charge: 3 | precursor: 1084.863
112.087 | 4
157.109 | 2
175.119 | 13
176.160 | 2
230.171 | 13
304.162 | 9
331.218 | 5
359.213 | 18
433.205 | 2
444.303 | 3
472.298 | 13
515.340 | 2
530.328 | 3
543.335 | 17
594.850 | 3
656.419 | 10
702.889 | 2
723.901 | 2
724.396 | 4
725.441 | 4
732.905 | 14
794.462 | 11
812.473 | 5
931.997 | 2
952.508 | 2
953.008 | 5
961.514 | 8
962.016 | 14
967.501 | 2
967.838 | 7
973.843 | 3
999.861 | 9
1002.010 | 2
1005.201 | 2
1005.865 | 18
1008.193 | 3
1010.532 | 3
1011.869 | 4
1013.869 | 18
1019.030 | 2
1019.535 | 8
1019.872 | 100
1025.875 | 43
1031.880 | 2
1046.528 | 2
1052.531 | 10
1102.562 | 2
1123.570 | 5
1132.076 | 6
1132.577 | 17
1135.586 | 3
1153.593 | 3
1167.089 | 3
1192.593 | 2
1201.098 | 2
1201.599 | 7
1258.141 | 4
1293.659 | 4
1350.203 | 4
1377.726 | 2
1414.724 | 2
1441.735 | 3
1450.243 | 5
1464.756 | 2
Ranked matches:
1. [+229.1629]-ELALS[+79.9663]S[+79.9663]PEDLTQDFEELK[+229.1629]REER, 70%
2. [+229.1629]-ELALSS[+79.9663]PEDLT[+79.9663]QDFEELK[+229.1629]REER, 20%
3. [+229.1629]-ELALS[+79.9663]SPEDLT[+79.9663]QDFEELK[+229.1629]REER, 10%
From protein: Microtubule-associated protein 1A (Map1a, Q9QYR6) | Position in protein: 522-543 | Protein's organism: Mus musculus | Measured neutral mass: 3251.567 Da
What each peak is (top candidate):
mz,ion
112.087,imm(R-NH3)
157.109,y1-H2O
175.119,y1
230.171,cleaved tag
304.162,y2
331.218,a1
359.213,b1
433.205,y3
444.303,a2
472.298,b2
515.340,a3
530.328,y6^2+
543.335,b3
594.850,y7^2+
656.419,b4
723.901,y9-H2O^2+
724.396,y9-NH3^2+
725.441,b5-H3PO4
732.905,y9^2+
952.508,y13-H2O^2+
953.008,y13-NH3^2+
961.514,y13^2+
962.016,y13^2+ 13C
1019.030,y14^2+
1123.570,y16-NH3^2+
1132.076,y16^2+
1132.577,y16^2+ 13C

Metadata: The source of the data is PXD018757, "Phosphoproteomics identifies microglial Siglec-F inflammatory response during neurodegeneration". Origin (species): Mus musculus. The sample: method: TMT labelled, phosphopeptide enrichment, LC-MS/MS. Cleaved with trypsin. Fragmentation method: HCD.